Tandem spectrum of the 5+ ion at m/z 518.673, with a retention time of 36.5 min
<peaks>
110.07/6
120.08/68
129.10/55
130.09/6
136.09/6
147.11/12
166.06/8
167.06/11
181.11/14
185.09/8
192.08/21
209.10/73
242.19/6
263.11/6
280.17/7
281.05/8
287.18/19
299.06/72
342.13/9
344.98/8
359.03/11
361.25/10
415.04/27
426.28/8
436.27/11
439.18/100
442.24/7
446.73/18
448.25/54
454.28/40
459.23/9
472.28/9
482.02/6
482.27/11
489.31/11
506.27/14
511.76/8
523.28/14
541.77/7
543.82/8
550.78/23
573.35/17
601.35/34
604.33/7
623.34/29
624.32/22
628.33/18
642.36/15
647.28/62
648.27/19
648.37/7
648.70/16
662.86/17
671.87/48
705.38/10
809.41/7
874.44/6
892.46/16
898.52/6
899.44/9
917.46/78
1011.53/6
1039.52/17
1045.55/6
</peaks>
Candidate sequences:
* AHPPEDPRLSFPSIKPDTDQTLK - 99%
Mods: none; Molecular formula: C115H181N31O37; Monoisotopic mass: 2588.3235 Da; Intensity explained: 67%; Taxon: Homo sapiens; Neutral mass: 2588.329 Da
Labelled peaks:
* 147.11 = y1
* 361.25 = y3
* 489.31 = y4
* 604.33 = y5
* 705.38 = y6
* 917.46 = y8
* 459.23 = y8++
* 1045.55 = y9
* 523.28 = y9++
* 623.34 = y11++
* 671.87 = y12++
* 448.25 = y12+++
* 648.37 = y17+++
* 209.10 = b2
* 647.28 = b6
* 550.78 = b10++
* 624.32 = b11++
* 129.10 = y1-H2O
* 130.09 = y1-NH3
* 242.19 = y2-H2O
* 472.28 = y4-NH3
* 662.86 = y12-H2O++
* 541.77 = b10-H2O++
* 181.11 = a2
* 185.09 = int. PS
* 342.13 = int. PED
* 439.18 = int. PPED
* 454.28 = int. PRLS
* 601.35 = int. PRLSF
* 110.07 = imm(H)
* 120.08 = imm(F)
* 648.70 = y17+++ M+1

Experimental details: The analysed material came from Homo sapiens. The digesting enzyme was trypsin. For these spectra the fragmentation method was HCD.